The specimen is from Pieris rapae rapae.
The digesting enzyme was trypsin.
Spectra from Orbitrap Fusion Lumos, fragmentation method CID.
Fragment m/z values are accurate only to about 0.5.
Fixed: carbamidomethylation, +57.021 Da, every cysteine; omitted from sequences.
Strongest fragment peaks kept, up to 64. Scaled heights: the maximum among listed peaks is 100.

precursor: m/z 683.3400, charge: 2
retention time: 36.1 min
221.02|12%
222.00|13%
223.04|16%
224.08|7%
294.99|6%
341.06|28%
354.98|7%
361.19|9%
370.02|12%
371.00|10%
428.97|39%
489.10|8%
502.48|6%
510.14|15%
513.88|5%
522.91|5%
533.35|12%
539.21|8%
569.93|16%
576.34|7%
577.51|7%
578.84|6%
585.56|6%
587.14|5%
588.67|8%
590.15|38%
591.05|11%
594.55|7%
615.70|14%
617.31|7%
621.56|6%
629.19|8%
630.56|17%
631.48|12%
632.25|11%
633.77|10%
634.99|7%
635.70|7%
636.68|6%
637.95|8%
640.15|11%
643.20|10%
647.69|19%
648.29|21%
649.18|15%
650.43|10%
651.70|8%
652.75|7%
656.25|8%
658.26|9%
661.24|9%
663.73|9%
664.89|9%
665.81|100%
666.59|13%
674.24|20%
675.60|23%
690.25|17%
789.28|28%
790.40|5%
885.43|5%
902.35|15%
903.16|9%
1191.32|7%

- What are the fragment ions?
  y(4) 489.10
y(5) 576.34
y(6) 690.25
y(7) 789.28
y(8) 902.35
y(9)^2 533.35
y(11)^2 590.15
b(12) 1191.32
y(8)-NH3 885.43
b(7)-H2O 658.26
p-H2O^2 674.24
y(8) 13C 903.16

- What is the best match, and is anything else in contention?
  1) GEGGYLVNSEGKR (prob. 0.99)

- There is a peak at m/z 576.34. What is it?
  m/z 576.34 is labelled y(5), which refers to the last 5 residues (SEGKR), charge 1+.

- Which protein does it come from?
  Succinate dehydrogenase [ubiquinone] flavoprotein subunit, mitochondrial (PIBRA_LOCUS14435, A0A9P0TV30, Pieris brassicae), residues 297 to 309 (not unique: other genes encoding it, 2).

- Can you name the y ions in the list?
  y4, y5, y6, y7, y8, y9 and y11.